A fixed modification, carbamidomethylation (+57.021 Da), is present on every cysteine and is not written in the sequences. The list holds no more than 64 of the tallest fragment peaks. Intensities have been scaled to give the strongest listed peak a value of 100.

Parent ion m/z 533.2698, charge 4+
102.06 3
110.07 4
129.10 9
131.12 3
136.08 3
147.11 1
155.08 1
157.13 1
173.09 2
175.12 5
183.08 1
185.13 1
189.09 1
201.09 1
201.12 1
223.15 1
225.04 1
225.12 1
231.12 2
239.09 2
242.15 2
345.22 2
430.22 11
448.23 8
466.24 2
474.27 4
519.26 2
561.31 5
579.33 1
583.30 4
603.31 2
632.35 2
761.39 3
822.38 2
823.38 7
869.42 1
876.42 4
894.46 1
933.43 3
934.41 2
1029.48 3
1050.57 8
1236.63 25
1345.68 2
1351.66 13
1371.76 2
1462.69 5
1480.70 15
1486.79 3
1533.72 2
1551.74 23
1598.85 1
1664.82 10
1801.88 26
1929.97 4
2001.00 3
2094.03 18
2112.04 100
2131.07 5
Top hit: ISKSTMDFIRFEGEVENK 60%
Observed mass: 2129.050 Da
Annotated peaks:
E immonium	102.06
y_1-H2O	129.10
y_1	147.11
b_2	201.12
y_8-H2O	933.43
y_8-NH3	934.41
y_15	1801.88
y_16	1929.97

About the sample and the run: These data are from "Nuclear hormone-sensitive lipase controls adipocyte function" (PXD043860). Sampled organism(s): Homo sapiens. The proteins had been digested by trypsin. Measured on Q Exactive. The software merged each recognised isotope cluster into one peak at charge 1.